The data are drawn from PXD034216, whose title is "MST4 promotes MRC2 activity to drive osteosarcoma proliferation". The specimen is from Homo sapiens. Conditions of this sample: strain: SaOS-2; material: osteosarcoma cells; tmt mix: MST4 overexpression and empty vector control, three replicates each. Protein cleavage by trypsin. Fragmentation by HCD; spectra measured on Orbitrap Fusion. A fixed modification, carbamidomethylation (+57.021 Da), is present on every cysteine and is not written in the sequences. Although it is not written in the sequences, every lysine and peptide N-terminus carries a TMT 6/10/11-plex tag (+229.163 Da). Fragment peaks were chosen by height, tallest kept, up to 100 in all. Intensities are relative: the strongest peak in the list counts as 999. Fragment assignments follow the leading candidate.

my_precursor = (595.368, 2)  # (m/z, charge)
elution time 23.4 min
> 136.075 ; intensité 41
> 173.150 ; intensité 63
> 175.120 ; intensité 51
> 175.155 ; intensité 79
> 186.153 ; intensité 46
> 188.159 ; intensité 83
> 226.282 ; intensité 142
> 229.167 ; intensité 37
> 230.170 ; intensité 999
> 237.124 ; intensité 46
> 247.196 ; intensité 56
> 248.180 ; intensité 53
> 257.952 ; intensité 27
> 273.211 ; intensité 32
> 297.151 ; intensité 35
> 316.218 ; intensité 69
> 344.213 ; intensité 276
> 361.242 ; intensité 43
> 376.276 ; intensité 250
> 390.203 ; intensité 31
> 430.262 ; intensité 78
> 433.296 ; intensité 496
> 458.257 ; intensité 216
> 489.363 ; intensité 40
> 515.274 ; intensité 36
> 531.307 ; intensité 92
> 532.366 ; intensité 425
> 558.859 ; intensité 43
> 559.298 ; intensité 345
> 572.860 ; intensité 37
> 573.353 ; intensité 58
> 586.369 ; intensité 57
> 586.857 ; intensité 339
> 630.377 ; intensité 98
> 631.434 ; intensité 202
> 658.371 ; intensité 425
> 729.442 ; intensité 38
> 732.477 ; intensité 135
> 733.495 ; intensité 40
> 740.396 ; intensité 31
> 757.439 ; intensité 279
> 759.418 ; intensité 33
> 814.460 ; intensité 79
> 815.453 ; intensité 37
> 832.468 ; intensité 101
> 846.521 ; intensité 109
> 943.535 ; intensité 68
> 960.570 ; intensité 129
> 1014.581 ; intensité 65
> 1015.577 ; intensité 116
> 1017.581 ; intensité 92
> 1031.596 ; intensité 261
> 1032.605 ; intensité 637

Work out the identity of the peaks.
intact tag 230.170, y2 433.296, y3 532.366, b4 658.371, b3 559.298, precursor-NH3++ 586.857, b5 757.439, b1 344.213, y1 376.276, b2 458.257, y4 631.434, y5 732.477, y6 846.521, a4 630.377, a3 531.307, b6 814.460, a2 430.262, y4++ 316.218, precursor-H2O++ 586.369, a5 729.442

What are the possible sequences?
NNTVVGK (very strong, 99%)

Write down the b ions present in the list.
b1, b2, b3, b4, b5 and b6.

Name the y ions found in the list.
y1, y2, y3, y4, y5 and y6.

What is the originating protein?
Cytoskeleton-associated protein 2 (CKAP2, Q8WWK9), residues 92 to 98.